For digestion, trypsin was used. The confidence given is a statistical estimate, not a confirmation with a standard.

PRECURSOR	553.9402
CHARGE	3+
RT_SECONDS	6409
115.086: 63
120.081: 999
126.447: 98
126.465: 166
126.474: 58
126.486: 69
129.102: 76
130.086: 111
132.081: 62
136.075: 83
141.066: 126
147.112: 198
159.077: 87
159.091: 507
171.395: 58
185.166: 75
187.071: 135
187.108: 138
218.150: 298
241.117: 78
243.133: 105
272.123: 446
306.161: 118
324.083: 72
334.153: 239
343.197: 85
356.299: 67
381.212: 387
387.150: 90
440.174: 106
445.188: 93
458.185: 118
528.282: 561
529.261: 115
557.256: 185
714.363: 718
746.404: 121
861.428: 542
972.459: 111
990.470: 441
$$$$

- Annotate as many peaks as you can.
  y1 +K = 147.112 | y2 +A = 218.150 | y3 +Y = 381.212 | y4 +F = 528.282 | y5 +W = 714.363 | y6 +F = 861.428 | y7 +E = 990.470 | b2 +AD = 187.071 | b5 +VGD = 458.185 | b6 +V = 557.256 | y1-H2O = 129.102 | y1-NH3 = 130.086 | y7-H2O = 972.459 | b5-H2O = 440.174 | a2 = 159.077 | a6 = 529.261 | internal LE = 243.133 | internal DVG = 272.123 | internal FW-CO = 306.161 | internal FW = 334.153 | internal DVGD = 387.150 | imm F = 120.081 | imm Y = 136.075 | imm W = 159.091

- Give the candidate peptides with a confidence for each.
  ADVGDVLEFWFYAK
Conf.: 0.99

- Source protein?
  Phytocyanin domain-containing protein (SMACR_01105, A0A8S8ZU43), residues 42 to 55.

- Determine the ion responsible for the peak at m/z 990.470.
  m/z 990.470 represents y7, namely the last 7 residues (EFWFYAK), charge 1+.